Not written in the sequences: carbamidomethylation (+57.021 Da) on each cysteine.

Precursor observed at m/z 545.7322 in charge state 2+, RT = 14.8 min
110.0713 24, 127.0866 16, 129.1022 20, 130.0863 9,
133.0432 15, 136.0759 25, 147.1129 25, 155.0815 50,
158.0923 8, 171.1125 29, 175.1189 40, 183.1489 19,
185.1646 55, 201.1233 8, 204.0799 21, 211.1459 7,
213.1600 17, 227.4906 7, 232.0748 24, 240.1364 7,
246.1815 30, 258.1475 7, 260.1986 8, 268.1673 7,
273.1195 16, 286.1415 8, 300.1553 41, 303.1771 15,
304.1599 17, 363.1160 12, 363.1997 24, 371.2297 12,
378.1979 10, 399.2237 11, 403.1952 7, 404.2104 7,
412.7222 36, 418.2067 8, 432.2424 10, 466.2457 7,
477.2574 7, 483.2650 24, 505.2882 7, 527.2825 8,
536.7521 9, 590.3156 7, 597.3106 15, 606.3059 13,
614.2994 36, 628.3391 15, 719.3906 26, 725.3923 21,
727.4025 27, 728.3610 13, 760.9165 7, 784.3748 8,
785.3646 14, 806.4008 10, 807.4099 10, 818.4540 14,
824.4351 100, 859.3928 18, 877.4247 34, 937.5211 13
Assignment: CAMMNPPNR 0.99
PTMs: only the fixed ones | Formula: C42H71N15O13S3 | Calculated monoisotopic mass: 1089.4518 Da | Precursor mass error: -1.8 ppm | Explained intensity: 16%
Matched peaks:
ion	m/z
y1	175.12
b2	232.07
y4	483.27
a2	204.08
y7	859.39
y5	597.31
a1	133.04
b3	363.12
y1-NH3	158.09
y4-NH3	466.25

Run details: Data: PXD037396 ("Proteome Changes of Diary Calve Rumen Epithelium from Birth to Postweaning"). The sample was sourced from Bos taurus. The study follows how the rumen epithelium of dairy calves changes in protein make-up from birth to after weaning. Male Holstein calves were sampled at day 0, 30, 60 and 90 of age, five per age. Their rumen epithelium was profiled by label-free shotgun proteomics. Conditions of this sample: strain: Holstein; material: rumen epithelium. The sample was digested using trypsin. Fragment spectra were generated by HCD and measured on Q Exactive HF.